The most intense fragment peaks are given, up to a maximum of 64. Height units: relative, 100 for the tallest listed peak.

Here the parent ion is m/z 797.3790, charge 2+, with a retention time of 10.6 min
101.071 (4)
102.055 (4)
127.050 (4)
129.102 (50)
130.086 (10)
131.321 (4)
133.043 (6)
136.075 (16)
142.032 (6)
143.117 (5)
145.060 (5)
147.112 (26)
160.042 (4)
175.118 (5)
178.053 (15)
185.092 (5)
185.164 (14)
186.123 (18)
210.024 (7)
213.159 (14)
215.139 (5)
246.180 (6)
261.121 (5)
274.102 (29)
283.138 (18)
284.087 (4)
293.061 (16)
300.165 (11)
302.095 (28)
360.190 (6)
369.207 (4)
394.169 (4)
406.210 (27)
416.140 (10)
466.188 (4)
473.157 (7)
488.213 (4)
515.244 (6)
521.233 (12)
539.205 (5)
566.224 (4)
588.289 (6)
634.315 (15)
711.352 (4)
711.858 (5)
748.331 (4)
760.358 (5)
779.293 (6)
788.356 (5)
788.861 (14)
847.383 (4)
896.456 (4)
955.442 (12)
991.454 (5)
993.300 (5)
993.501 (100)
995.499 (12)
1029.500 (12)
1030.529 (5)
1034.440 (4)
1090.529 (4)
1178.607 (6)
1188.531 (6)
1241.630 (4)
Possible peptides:
- (+57.02)-DENGKPYVLDC(+57.02)VK (prob. 0.60)
- D(+57.02)ENGKPYVLDC(+57.02)VK (prob. 0.25)
- none of these (prob. 0.15)
The fragments leave the site open.
What each peak is, taking the likeliest candidate: [(102.055, "E immonium"), (129.102, "y1-H2O"), (130.086, "y1-NH3"), (133.043, "C(cam) immonium"), (136.075, "Y immonium"), (145.060, "a1"), (147.112, "y1"), (185.164, "VL-CO internal"), (186.123, "GK internal"), (213.159, "VL internal"), (246.180, "y2"), (261.121, "PY internal"), (274.102, "a2"), (284.087, "b2-H2O"), (300.165, "NGK internal"), (302.095, "b2"), (360.190, "PYV internal"), (406.210, "y3"), (416.140, "b3"), (473.157, "b4"), (488.213, "VLDC(+57.02) internal"), (521.233, "y4"), (634.315, "y5"), (711.352, "y12++"), (711.858, "y12++ 13C"), (748.331, "PYVLDC(+57.02) internal"), (788.356, "prec-H2O++"), (788.861, "prec-NH3++"), (896.456, "y7"), (993.501, "y8"), (1178.607, "y10"), (1188.531, "b10")]

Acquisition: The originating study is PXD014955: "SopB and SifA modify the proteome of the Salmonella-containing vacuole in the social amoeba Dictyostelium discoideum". Organisms in this study: Dictyostelium discoideum and Salmonella enterica subsp. enterica serovar Typhimurium str. 14028S. Recorded for this sample: fraction: gel slice 6. Enzyme: trypsin. MS instrument: Q Exactive | fragmentation: HCD.